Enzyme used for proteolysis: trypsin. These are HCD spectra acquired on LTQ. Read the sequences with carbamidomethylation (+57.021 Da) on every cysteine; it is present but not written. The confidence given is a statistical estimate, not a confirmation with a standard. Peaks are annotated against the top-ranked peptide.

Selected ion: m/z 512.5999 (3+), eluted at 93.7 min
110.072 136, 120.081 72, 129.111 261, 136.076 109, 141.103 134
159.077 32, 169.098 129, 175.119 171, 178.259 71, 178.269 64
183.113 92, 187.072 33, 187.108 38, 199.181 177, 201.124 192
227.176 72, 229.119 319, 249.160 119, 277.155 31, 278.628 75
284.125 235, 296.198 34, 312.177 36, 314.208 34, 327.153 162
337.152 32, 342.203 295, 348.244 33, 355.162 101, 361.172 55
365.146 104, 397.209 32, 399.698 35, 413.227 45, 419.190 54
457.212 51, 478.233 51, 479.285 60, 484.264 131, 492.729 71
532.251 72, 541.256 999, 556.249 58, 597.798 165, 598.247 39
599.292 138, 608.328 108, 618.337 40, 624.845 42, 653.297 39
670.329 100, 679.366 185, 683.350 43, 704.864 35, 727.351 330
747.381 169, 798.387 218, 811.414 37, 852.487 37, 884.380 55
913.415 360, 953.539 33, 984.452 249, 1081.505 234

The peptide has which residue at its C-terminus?
R, that is, arginine.

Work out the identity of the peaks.
175.119: y1 +R; 312.177: y2 +H; 413.227: y3 +T; 484.264: y4 +A; 599.292: y5 +D; 670.329: y6 +A; 727.351: y7 +G; 798.387: y8 +A; 399.698: y8++; 913.415: y9 +D; 457.212: y9++; 984.452: y10 +A; 492.729: y10++; 1081.505: y11 +P; 541.256: y11++; 597.798: y12++ +L; 229.119: b2 +LD; 342.203: b3 +I; 653.297: y6-NH3; 327.153: y6-NH3++; 532.251: y11-H2O++; 201.124: a2; 314.208: a3; 141.103: int. PA-CO; 159.077: int. AD-CO; 169.098: int. PA; 187.072: int. AD; 199.181: int. IL-CO; 227.176: int. IL; 284.125: int. PAD; 355.162: int. PADA; 397.209: int. LPAD; 110.072: H immonium

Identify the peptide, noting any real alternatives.
LDILPADAGADATHR (prob. 99%)

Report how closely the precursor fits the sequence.
Using the theoretical m/z of 512.5986, one obtains an error of +2.5 ppm.